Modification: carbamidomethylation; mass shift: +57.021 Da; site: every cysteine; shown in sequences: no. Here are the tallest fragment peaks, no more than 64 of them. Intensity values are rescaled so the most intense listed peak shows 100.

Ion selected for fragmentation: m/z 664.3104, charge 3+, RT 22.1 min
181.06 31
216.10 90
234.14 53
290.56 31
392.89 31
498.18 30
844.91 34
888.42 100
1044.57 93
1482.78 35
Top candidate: SQSEEQEEPAKTDQAVSK, 0.60
Precursor neutral mass: 1989.909 Da
Peak labels:
234.14,y2
1044.57,y10
844.91,y15++
888.42,y16++
216.10,b2

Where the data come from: organism=Homo sapiens. Sample details: material: retinal pigment epithelium, organelle-enriched fraction; clinical group: no AMD (Minnesota Grading System stage 1). Enzyme used for proteolysis: trypsin. The instrument was Orbitrap Fusion Lumos.